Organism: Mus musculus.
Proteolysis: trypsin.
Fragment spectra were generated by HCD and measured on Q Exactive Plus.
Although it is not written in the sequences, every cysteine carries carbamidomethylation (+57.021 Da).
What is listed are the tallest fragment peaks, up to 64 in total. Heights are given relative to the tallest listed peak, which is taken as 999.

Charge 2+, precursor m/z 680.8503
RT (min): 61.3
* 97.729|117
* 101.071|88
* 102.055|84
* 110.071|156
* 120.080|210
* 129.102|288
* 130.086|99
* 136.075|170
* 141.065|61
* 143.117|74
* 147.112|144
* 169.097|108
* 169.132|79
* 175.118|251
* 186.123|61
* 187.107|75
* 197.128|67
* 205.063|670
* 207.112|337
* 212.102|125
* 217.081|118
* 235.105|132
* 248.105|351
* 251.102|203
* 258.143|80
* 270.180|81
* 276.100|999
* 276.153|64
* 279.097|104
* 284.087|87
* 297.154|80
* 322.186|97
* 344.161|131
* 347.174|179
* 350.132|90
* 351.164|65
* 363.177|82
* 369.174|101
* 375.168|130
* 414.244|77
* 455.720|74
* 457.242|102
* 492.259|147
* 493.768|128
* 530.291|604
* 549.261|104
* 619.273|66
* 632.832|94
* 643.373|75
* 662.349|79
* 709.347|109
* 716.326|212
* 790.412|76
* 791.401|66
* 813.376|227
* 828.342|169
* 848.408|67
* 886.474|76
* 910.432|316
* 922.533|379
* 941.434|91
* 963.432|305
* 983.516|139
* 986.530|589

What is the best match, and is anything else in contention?
M(+15.99)GAVPVM(+15.99)IPAQSK (confidence 99%)

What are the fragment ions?
147.112: y1; 530.291: y5; 643.373: y6; 790.412: y7; 986.530: y9; 493.768: y9++; 205.063: b2; 276.100: b3; 375.168: b4; 129.102: y1-H2O; 130.086: y1-NH3; 922.533: y9-CH4SO; 141.065: b2-CH4SO; 212.102: b3-CH4SO; 248.105: a3; 347.174: a4; 297.154: int. PAQ; 344.161: int. PVM(+15.99); 457.242: int. PVM(+15.99)I; 101.071: immonium Q

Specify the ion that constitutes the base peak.
The ion at m/z 276.100 is b3, corresponding to the first 3 residues (MGA), charge 1+.

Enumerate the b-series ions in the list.
b2, b3 and b4.

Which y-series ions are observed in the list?
y1, y5, y6, y7 and y9.

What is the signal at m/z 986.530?
Assignment for m/z 986.530: y9, i.e. the last 9 residues (PVMIPAQSK), charge 1+.